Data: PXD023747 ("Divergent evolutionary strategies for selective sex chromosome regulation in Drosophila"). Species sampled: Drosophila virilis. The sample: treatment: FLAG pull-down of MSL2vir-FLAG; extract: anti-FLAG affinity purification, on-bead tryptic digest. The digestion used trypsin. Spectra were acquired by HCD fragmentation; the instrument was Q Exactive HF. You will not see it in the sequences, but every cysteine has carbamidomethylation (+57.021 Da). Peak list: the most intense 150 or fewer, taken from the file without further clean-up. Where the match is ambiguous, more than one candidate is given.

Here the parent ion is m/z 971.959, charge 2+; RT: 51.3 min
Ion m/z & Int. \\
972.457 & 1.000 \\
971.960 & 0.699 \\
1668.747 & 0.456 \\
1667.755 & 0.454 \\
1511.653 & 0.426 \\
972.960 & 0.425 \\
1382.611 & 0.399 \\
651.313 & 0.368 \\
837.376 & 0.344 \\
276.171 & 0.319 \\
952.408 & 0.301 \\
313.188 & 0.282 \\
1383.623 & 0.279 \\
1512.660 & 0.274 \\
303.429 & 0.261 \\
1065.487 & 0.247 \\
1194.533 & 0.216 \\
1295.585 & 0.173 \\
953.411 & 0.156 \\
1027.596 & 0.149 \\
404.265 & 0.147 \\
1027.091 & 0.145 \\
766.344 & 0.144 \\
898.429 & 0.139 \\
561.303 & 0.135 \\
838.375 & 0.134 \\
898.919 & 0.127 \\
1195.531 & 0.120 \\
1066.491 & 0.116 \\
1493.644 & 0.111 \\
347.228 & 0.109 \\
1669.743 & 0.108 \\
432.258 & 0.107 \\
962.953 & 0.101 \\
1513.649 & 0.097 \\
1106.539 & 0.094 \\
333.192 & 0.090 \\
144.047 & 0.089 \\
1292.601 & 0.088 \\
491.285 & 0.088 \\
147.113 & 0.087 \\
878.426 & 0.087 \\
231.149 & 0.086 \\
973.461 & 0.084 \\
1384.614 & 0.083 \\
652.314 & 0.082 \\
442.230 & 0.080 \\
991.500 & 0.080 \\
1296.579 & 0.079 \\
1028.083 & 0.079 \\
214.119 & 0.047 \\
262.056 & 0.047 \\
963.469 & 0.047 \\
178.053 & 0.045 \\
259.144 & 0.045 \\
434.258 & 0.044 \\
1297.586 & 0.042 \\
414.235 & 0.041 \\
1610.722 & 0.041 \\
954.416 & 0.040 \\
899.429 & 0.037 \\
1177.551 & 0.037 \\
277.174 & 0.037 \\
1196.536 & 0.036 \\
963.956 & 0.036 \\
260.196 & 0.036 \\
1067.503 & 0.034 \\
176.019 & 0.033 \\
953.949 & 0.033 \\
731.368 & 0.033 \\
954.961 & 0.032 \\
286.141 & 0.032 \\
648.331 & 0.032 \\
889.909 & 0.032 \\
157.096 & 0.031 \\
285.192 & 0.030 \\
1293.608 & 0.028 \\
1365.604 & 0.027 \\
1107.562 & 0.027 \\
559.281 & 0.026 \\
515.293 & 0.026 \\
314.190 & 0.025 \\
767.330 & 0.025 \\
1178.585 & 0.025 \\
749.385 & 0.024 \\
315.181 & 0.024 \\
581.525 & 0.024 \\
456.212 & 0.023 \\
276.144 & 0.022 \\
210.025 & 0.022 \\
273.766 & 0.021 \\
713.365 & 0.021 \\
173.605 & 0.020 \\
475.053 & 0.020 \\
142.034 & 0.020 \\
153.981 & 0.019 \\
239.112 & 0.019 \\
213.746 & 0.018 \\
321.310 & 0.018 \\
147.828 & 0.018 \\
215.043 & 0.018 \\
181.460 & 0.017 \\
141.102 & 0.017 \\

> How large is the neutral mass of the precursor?
Evaluating 2 × (m/z − 1.00728) gives 1941.903 Da.

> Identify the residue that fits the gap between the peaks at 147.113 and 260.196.
The separation is 113.083, consistent with leucine or isoleucine (L/I) at residue mass 113.084.

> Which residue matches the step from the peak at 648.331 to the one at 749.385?
The match is threonine (T): gap 101.054, residue mass 101.048.

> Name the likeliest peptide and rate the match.
FKGVESTELDADCGSSIK
Estimated confidence: 99%
Could also be: none close

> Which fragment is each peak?
147.113,y(1) +K
260.196,y(2) +I
347.228,y(3) +S
434.258,y(4) +S
491.285,y(5) +G
651.313,y(6) +C
766.344,y(7) +D
837.376,y(8) +A
952.408,y(9) +D
1065.487,y(10) +L
1194.533,y(11) +E
1295.585,y(12) +T
1382.611,y(13) +S
1511.653,y(14) +E
1610.722,y(15) +V
1667.755,y(16) +G
898.429,y(17)(2+) +K
276.171,b(2) +FK
333.192,b(3) +G
432.258,b(4) +V
561.303,b(5) +E
648.331,b(6) +S
749.385,b(7) +T
878.426,b(8) +E
991.500,b(9) +L
1106.539,b(10) +D
1292.601,b(12) +AD
898.919,b(17)(2+)
1365.604,y(13)-NH3
1493.644,y(14)-H2O
259.144,b(2)-NH3
315.181,b(3)-H2O
731.368,b(7)-H2O
889.909,b(17)-H2O(2+)
404.265,a(4)
962.953,p-H2O(2+)
971.960,p(2+)
157.096,internal-GV
285.192,internal-KGV
286.141,internal-GVE
414.235,internal-KGVE
277.174,b(2) M+1
652.314,y(6) M+1
838.375,y(8) M+1
953.411,y(9) M+1
954.416,y(9) M+2
972.457,p(2+) M+1
972.960,p(2+) M+2
973.461,p(2+) M+3
1066.491,y(10) M+1
1067.503,y(10) M+2
1195.531,y(11) M+1
1196.536,y(11) M+2
1293.608,b(12) M+1
1296.579,y(12) M+1
1297.586,y(12) M+2
1383.623,y(13) M+1
1512.660,y(14) M+1
1668.747,y(16) M+1
1669.743,y(16) M+2

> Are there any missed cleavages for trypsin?
The enzyme failed to cut after K2, giving a count of 1.

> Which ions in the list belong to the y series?
y1, y2, y3, y4, y5, y6, y7, y8, y9, y10, y11, y12, y13, y14, y15, y16 and y17.

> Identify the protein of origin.
Msl-2, isoform A (Dvir\msl-2, B4LSG7), residues 707 to 724 (other genes whose proteins hold it: 1).